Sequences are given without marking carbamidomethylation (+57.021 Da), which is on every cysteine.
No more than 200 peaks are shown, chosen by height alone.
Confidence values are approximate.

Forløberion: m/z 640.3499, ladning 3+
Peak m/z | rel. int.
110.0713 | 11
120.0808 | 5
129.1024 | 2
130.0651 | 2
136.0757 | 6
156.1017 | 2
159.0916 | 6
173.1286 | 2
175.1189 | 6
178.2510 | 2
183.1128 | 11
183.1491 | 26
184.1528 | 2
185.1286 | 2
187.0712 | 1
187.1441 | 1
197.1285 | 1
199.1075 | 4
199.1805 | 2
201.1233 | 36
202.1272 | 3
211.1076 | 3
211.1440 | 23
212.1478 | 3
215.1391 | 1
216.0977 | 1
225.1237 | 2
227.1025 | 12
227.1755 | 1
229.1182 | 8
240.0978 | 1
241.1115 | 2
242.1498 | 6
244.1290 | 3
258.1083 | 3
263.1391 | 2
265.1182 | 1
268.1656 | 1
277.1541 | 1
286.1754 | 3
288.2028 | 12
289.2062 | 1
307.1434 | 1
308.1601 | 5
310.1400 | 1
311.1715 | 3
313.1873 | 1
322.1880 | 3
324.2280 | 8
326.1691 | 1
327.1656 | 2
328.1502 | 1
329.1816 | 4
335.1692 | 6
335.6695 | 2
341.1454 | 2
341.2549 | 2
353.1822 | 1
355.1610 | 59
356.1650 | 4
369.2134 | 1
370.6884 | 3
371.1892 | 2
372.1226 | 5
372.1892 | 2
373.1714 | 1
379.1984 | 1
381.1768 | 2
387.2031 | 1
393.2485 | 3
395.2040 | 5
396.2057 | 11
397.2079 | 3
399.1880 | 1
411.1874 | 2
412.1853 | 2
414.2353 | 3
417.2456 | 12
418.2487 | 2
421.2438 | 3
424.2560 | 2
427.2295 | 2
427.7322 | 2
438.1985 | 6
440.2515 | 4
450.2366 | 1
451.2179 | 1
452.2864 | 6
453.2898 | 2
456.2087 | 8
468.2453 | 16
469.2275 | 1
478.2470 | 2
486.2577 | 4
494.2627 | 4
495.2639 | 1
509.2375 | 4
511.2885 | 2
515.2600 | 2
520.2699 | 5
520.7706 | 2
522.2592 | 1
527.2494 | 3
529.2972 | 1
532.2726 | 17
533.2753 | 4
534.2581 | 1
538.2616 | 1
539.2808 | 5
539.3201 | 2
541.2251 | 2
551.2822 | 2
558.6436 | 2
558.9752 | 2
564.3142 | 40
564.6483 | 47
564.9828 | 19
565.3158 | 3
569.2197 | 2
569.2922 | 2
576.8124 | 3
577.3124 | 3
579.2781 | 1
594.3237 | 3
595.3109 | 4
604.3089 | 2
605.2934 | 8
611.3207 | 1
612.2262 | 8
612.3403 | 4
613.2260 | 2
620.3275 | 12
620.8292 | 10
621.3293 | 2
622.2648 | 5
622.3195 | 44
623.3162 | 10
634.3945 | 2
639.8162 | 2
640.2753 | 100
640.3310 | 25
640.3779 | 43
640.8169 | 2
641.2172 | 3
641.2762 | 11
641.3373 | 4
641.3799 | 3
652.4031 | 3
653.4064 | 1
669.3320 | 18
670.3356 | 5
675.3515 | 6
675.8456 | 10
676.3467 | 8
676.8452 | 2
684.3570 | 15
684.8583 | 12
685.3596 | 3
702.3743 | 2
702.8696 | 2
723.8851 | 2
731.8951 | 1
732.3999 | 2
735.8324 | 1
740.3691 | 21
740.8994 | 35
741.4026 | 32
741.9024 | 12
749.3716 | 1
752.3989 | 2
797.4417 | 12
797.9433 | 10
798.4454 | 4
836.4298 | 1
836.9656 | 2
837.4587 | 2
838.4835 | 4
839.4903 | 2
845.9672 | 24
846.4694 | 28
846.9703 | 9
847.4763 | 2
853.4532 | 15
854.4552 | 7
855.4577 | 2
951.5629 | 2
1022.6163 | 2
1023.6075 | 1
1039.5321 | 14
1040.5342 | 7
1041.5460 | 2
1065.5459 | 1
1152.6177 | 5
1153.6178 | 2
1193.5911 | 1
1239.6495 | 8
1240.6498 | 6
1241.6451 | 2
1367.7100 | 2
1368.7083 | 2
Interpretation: EVPLLQSLWLAHN[Deamidated]EIR
Certainty: 99%
Mass error: -1.8 ppm | Species: Homo sapiens | Measured neutral mass: 1918.028 Da | Order not fixed by the main ion series: E1-V2
What each peak is: imm(H) 110.07; imm(W) 159.09; y1 175.12; a2 201.12; a2 isotope 202.13; b2-H2O 211.11; b2 229.12; y2 288.20; y2 isotope 289.21; b3-H2O 308.16; int LQS-H2O 311.17; int LAH 322.19; int PLL 324.23; b3 326.17; int LQS 329.18; y5++ 335.17; y5++ isotope 335.67; y6++ 370.69; y6++ isotope 371.19; int SLW 387.20; y3 417.25; y3 isotope 418.25; b4-H2O 421.24; y7++ 427.23; y7++ isotope 427.73; int PLLQ 452.29; int PLLQ isotope 453.29; int QSLW 515.26; y8++ 520.27; y8++ isotope 520.77; y4 532.27; y4 isotope 533.28; int PLLQS 539.32; y14+++ 564.31; y14+++ isotope 564.65; y14+++ 2nd isotope 564.98; y14+++ 3rd isotope 565.32; y9++ 576.81; y9++ isotope 577.31; y10-H2O++ 611.32; y10++ 620.33; y10++ isotope 620.83; y10++ 2nd isotope 621.33; int PLLQSL 652.40; int PLLQSL isotope 653.41; y5 669.33; y5 isotope 670.34; y11-H2O++ 675.35; y11-NH3++ 675.85; y11-NH3++ isotope 676.35; y11-NH3++ 2nd isotope 676.85; y11++ 684.36; y11++ isotope 684.86; y11++ 2nd isotope 685.36; y12-H2O++ 731.90; y12-H2O++ isotope 732.40; y6 740.37; y12++ 740.90; y12++ isotope 741.40; y12++ 2nd isotope 741.90; y13++ 797.44; y13++ isotope 797.94; y13++ 2nd isotope 798.45; y7-NH3 836.43; y14-H2O++ 836.97; y14++ 845.97; y14++ isotope 846.47; y14++ 2nd isotope 846.97; y14++ 3rd isotope 847.48; y7 853.45; y7 isotope 854.46; y7 2nd isotope 855.46; y8 1039.53; y8 isotope 1040.53; y8 2nd isotope 1041.55; y9 1152.62; y9 isotope 1153.62; y10 1239.65; y10 isotope 1240.65; y10 2nd isotope 1241.65; y11 1367.71; y11 isotope 1368.71

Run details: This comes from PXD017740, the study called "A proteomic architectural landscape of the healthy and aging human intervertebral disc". The biological source of the sample is Homo sapiens. Sample details: material: intervertebral disc; extract: 4M guanidine hydrochloride extract, tryptic peptides; fraction: high pH reversed-phase fraction 2. Protein cleavage by trypsin. Tandem mass spectra were obtained on Orbitrap Fusion Lumos by means of HCD fragmentation.